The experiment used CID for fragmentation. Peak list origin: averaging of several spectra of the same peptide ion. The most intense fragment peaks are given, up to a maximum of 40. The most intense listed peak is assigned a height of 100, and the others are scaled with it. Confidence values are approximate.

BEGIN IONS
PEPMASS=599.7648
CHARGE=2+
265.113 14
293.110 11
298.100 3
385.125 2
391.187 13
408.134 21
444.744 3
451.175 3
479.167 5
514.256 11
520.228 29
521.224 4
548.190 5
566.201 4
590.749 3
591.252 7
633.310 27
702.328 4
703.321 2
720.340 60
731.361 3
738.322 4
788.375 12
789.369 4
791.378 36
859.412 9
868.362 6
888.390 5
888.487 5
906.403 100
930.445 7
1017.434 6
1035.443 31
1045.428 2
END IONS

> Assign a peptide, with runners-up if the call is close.
YEDASIESER 99%

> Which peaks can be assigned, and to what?
391.187 -> y3, 520.228 -> y4, 633.310 -> y5, 720.340 -> y6, 791.378 -> y7, 906.403 -> y8, 1035.443 -> y9, 293.110 -> b2, 408.134 -> b3, 479.167 -> b4, 566.201 -> b5, 702.328 -> y6-H2O, 703.321 -> y6-NH3, 888.390 -> y8-H2O, 1017.434 -> y9-H2O, 548.190 -> b5-H2O, 265.113 -> a2, 451.175 -> a4, 590.749 -> prec-H2O 2+, 521.224 -> y4 isotope

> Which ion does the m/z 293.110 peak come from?
The ion observed at m/z 293.110 is b2. It represents the first 2 residues (YE), charge 1+.